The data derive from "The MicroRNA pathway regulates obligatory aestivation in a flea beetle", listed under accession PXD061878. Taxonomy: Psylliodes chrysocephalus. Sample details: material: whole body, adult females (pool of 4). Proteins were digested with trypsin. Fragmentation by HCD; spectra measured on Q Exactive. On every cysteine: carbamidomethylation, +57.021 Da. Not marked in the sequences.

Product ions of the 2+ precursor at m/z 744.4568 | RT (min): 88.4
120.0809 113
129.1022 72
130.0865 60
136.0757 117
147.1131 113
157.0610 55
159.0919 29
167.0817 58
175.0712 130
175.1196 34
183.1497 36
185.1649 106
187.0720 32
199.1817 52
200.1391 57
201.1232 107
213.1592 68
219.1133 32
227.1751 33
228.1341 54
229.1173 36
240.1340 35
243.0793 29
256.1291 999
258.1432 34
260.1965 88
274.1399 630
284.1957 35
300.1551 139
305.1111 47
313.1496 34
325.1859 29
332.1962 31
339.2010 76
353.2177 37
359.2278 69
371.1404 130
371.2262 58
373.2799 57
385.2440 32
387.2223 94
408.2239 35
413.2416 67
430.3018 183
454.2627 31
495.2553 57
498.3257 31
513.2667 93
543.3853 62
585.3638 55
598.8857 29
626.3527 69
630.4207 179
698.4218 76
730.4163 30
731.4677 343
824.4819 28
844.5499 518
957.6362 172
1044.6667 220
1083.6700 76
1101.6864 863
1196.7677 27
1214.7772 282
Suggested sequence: SSVIGSILTSLGLLK (very high, 99%)
Calculated mass: 1486.8970 Da
Precursor mass error: +1.3 ppm
Explained intensity: 79%
Bonds covered: 13 of 14
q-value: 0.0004
Protein's organism: Psylliodes chrysocephalus
Neutral mass: 1486.899 Da
Order not fixed by the main ion series: none
Assignments:
ion	m/z
b3-H2O	256.13
y11	1101.69
b3	274.14
y8	844.55
y7	731.47
y12	1214.78
y10	1044.67
y4	430.30
y6	630.42
y9	957.64
b2	175.07
y1	147.11
int SI	201.12
int VI-CO	185.16
b4	387.22
b6-H2O	513.27
y2	260.20
y11-H2O	1083.67
y1-H2O	129.10
b7-H2O	626.35
a4	359.23
int VI	213.16
y5	543.39
y1-NH3	130.09
int IGSI	371.23
y3	373.28
b2-H2O	157.06
int IL-CO	199.18
int LGL	284.20
int IGS-H2O	240.13
int IGS	258.14
int IL	227.18
y12-H2O++	598.89
y12-H2O	1196.77